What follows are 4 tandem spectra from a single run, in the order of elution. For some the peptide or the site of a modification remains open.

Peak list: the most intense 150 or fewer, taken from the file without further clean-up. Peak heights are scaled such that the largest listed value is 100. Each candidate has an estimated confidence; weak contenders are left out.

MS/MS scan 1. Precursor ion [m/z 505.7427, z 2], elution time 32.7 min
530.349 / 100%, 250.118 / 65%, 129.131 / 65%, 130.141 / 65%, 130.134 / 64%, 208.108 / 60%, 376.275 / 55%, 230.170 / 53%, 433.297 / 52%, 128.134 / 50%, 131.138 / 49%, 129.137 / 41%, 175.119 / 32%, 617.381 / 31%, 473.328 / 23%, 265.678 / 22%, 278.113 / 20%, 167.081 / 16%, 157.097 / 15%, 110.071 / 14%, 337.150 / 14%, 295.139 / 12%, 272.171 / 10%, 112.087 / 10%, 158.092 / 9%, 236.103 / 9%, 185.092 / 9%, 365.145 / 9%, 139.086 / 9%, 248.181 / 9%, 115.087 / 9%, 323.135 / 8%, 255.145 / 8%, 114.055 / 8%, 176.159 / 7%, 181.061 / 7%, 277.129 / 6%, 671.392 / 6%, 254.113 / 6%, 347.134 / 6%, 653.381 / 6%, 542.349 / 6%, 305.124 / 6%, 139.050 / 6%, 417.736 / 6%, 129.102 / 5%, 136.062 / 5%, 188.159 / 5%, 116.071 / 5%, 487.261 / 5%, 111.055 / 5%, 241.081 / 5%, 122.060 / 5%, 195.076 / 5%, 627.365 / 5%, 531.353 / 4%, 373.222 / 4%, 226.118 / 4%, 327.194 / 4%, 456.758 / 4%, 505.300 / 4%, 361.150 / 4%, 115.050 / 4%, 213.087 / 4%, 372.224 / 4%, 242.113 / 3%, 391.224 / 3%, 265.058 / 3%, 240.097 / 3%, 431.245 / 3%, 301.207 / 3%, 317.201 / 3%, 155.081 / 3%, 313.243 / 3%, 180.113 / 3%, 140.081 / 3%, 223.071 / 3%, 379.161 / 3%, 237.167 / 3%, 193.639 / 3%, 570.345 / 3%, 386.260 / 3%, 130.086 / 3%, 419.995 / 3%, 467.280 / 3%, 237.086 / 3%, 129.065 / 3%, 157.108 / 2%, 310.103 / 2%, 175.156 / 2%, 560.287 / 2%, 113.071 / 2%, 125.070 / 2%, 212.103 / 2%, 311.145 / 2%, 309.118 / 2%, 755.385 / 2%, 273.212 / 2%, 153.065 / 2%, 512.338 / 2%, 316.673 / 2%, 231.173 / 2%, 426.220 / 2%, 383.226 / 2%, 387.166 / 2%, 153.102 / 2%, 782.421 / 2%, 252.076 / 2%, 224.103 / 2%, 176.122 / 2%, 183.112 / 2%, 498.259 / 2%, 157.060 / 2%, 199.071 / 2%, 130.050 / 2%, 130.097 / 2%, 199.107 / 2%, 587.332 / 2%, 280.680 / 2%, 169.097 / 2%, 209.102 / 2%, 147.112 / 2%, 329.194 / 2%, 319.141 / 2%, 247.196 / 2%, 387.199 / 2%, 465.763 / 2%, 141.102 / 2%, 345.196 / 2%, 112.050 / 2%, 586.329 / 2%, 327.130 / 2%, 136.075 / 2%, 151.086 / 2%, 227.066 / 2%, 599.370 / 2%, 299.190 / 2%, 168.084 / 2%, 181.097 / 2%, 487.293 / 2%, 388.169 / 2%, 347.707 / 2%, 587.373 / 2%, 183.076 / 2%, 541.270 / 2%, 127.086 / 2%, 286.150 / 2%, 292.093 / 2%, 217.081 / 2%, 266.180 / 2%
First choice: (ac)-SS(ph)PSPGK(tmt)
Posterior probability: 85%
Also possible: (ac)-S(ph)SPSPGK(tmt), 15%
Chemical formula: C37[13C]4H69N9[15N]O17P
Intensity explained: 47%
Peak assignments (top candidate): 530.349 is y3 | 129.131 is reporter | 130.141 is reporter | 130.134 is reporter | 376.275 is y1 | 230.170 is intact tag | 433.297 is y2 | 128.134 is reporter | 131.138 is reporter | 129.137 is reporter | 617.381 is y4 | 531.353 is y3 M+1 | 456.758 is parent-H3PO4++ | 242.113 is SPG internal | 512.338 is y3-H2O | 231.173 is intact tag M+1 | 224.103 is SPG-H2O internal | 199.071 is b2-H3PO4 | 599.370 is y4-H2O

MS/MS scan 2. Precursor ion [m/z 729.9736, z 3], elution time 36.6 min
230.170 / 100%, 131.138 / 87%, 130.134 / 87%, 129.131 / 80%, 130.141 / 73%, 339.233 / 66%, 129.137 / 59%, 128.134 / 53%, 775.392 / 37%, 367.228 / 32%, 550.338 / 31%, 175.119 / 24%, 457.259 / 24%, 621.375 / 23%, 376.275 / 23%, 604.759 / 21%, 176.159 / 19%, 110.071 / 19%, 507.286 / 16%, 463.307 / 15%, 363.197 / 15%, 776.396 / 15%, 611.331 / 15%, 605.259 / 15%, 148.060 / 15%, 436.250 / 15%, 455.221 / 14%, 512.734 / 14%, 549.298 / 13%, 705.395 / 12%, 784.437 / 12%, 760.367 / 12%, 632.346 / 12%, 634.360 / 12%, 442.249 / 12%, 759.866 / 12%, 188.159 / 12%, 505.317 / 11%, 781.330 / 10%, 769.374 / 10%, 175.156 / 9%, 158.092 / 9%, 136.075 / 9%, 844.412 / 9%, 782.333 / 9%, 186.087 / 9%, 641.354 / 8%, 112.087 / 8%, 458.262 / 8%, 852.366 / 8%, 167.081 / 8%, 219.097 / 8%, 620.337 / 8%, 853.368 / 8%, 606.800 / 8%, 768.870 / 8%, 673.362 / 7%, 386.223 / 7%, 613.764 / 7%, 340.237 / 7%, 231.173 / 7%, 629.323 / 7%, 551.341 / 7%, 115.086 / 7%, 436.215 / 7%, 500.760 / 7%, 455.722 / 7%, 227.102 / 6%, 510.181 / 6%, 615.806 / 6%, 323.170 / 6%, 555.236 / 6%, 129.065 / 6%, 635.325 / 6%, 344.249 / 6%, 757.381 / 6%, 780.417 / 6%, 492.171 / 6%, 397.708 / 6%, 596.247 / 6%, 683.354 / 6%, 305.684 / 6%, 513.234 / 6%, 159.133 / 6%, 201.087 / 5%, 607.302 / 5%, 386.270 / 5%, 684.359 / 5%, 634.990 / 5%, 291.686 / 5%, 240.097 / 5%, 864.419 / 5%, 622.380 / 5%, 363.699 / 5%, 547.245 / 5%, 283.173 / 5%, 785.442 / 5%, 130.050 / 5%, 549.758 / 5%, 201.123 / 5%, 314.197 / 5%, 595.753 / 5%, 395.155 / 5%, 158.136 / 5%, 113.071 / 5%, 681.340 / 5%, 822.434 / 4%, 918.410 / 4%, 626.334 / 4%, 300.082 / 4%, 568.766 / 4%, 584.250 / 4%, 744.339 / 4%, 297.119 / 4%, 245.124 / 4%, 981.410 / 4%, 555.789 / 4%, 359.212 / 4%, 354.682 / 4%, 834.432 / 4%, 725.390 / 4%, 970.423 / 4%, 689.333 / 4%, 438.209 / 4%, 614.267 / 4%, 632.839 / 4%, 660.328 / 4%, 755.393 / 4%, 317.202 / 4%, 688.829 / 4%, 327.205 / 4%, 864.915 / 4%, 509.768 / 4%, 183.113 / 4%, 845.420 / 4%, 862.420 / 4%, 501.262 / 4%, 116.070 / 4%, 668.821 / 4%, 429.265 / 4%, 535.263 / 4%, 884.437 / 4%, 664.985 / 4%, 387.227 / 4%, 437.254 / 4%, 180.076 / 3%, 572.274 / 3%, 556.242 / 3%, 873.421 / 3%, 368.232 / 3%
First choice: (tmt)-RSHDS(ph)DDSDY(ph)ASSK(tmt)
Posterior probability: 65%
Also possible: (tmt)-RSHDS(ph)DDS(ph)DYASSK(tmt), 30%
Peak assignments (top candidate): 230.170 is intact tag | 131.138 is reporter | 130.134 is reporter | 129.131 is reporter | 130.141 is reporter | 129.137 is reporter | 128.134 is reporter | 550.338 is y3 | 621.375 is y4 | 376.275 is y1 | 110.071 is imm H | 463.307 is y2 | 363.197 is b4++ | 455.221 is b6-H3PO4++ | 512.734 is b7-H3PO4++ | 136.075 is imm Y | 112.087 is imm R-NH3 | 613.764 is b9-H3PO4++ | 231.173 is intact tag M+1 | 551.341 is y3 M+1 | 455.722 is b6-H3PO4++ M+1 | 397.708 is b5-H3PO4++ | 305.684 is b3++ | 513.234 is b7-H3PO4++ M+1 | 386.270 is b1 | 622.380 is y4 M+1 | 363.699 is b4++ M+1 | 354.682 is b4-NH3++ | 725.390 is b4 | 614.267 is b9-H3PO4++ M+1

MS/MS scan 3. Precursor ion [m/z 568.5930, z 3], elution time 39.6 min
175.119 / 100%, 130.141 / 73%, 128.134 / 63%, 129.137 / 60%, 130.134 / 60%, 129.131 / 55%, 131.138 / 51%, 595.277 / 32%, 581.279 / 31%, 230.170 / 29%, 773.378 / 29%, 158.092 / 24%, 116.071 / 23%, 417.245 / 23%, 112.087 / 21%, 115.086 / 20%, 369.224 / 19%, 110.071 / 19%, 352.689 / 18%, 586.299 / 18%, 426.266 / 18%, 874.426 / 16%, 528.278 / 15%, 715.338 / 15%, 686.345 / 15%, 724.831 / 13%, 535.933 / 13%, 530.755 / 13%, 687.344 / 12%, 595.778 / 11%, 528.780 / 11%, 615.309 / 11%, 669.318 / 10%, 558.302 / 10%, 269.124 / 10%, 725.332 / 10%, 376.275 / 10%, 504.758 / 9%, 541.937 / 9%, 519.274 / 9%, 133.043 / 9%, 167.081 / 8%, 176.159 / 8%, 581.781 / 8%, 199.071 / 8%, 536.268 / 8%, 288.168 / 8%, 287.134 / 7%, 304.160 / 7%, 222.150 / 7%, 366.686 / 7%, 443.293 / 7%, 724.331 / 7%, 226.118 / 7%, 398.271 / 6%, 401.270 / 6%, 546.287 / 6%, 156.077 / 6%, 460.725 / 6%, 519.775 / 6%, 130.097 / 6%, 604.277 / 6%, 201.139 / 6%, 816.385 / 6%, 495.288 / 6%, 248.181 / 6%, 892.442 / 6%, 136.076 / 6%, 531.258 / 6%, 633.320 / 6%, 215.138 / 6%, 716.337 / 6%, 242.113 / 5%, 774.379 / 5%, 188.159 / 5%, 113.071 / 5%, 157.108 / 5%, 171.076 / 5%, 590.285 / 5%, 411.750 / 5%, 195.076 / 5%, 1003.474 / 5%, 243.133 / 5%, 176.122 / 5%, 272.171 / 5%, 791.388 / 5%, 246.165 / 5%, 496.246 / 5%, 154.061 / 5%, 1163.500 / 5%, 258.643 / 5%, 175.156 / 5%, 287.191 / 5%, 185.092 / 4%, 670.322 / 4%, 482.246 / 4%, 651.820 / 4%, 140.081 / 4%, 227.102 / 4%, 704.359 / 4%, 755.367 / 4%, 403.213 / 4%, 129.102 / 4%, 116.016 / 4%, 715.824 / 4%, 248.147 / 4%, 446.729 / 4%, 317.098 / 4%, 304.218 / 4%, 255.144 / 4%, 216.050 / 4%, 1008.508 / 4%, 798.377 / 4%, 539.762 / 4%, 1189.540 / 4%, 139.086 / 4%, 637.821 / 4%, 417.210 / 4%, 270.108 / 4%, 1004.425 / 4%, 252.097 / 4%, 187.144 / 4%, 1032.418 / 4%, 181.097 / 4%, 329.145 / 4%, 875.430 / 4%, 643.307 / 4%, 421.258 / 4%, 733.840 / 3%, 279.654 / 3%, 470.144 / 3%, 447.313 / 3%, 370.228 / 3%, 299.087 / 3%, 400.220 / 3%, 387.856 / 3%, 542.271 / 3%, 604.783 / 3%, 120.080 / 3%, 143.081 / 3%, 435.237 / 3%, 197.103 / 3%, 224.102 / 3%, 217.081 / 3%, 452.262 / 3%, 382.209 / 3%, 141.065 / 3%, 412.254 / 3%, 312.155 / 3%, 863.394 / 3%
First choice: (tmt)-GRC(cam)ETSAS(ph)ELER
Posterior probability: 95%
Chemical formula: C61[13C]4H112N20[15N]O28PS
Intensity explained: 60%
Peak assignments: 175.119 is y1 | 130.141 is reporter | 128.134 is reporter | 129.137 is reporter | 130.134 is reporter | 129.131 is reporter | 131.138 is reporter | 595.277 is b9-H3PO4++ | 230.170 is intact tag | 773.378 is y7-H3PO4 | 158.092 is y1-NH3 | 417.245 is y3 | 112.087 is imm R-NH3 | 586.299 is b3-NH3 | 426.266 is b2-NH3 | 874.426 is y8-H3PO4 | 528.278 is y4-H2O | 715.338 is b4-NH3 | 686.345 is y6-H3PO4 | 535.933 is parent-H3PO4+++ | 530.755 is b8-H3PO4++ | 687.344 is y6-H3PO4 M+1 | 595.778 is b9-H3PO4++ M+1 | 615.309 is y5-H3PO4 | 133.043 is imm C(cam) | 536.268 is parent-H3PO4+++ M+1 | 287.134 is y2-NH3 | 304.160 is y2 | 222.150 is b2++ | 366.686 is b4++ | 443.293 is b2 | 546.287 is y4 | 460.725 is b6++ | 816.385 is b5-NH3 | 531.258 is b8-H3PO4++ M+1 | 215.138 is EL-CO internal | 716.337 is b4-NH3 M+1 | 774.379 is y7-H3PO4 M+1 | 157.108 is y1-H2O | 1003.474 is y9-H3PO4 | 243.133 is EL internal | 176.122 is y1 M+1 | 496.246 is b7++ | 1163.500 is y10-H3PO4 | 287.191 is b1 | 651.820 is b10-H3PO4++ | 1189.540 is b9-H3PO4 | 417.210 is b5++ | 875.430 is y8-H3PO4 M+1 | 400.220 is y3-NH3

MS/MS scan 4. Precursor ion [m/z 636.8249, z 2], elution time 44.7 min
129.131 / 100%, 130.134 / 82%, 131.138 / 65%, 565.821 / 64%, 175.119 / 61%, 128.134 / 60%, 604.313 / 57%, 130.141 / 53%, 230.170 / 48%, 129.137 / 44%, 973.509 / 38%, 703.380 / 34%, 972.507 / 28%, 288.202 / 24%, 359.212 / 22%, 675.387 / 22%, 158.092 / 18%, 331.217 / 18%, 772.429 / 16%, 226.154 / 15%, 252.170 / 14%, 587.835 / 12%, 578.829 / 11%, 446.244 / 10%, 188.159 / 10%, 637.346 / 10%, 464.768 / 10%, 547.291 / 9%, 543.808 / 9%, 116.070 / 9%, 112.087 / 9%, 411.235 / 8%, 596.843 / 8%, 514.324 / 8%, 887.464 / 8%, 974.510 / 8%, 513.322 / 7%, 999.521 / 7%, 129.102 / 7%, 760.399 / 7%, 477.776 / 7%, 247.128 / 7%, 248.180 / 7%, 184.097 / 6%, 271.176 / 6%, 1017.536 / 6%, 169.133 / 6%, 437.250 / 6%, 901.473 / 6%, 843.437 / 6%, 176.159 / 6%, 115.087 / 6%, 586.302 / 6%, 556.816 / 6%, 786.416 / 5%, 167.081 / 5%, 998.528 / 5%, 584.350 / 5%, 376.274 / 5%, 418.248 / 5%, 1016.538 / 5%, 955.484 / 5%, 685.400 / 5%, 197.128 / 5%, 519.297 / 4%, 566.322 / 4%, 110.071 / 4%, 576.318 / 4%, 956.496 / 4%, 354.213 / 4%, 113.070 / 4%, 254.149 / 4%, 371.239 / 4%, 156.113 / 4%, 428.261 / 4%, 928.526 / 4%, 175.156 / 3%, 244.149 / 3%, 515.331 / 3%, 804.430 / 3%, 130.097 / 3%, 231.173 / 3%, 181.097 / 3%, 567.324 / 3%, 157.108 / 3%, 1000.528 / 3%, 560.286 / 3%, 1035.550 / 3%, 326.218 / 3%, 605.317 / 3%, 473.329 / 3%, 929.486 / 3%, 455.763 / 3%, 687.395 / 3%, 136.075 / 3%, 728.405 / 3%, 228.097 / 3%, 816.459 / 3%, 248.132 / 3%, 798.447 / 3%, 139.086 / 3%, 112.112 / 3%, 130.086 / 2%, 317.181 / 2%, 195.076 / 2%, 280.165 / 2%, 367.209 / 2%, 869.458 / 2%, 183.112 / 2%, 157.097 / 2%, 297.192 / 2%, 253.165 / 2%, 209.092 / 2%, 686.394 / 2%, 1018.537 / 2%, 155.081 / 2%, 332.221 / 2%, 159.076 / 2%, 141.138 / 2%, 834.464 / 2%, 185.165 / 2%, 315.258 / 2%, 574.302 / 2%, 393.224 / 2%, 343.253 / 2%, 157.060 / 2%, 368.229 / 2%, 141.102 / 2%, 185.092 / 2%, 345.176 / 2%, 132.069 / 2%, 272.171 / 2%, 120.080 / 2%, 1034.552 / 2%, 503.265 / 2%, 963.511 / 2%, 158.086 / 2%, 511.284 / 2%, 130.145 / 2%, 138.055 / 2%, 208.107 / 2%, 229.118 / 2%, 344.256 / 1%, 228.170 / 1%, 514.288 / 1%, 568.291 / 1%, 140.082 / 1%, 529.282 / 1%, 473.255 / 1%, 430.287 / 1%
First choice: (tmt)-ESTGVTT(ph)LR
Posterior probability: 99%
Chemical formula: C47[13C]4H91N13[15N]O21P
Intensity explained: 58%
Peak assignments: 129.131 is reporter | 130.134 is reporter | 131.138 is reporter | 175.119 is y1 | 128.134 is reporter | 604.313 is b4 | 130.141 is reporter | 230.170 is intact tag | 129.137 is reporter | 703.380 is b5 | 288.202 is y2 | 359.212 is b1 | 675.387 is a5 | 158.092 is y1-NH3 | 331.217 is a1 | 587.835 is parent-H3PO4++ | 446.244 is b2 | 547.291 is b3 | 112.087 is imm R-NH3 | 887.464 is b7-H3PO4 | 271.176 is y2-NH3 | 586.302 is b4-H2O | 786.416 is b6-H2O | 418.248 is a2 | 519.297 is a3 | 576.318 is a4 | 371.239 is y3-H3PO4 | 804.430 is b6 | 231.173 is intact tag M+1 | 157.108 is y1-H2O | 605.317 is b4 M+1 | 816.459 is y8-H3PO4 | 332.221 is a1 M+1 | 345.176 is STGV internal | 130.145 is reporter | 529.282 is b3-H2O

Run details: Origin (species): Homo sapiens. Experimental condition: strain: KKU-100; material: biliary tract cancer cells; extract: IMAC phosphopeptide enrichment. The digestion used trypsin. Instrument: Q Exactive.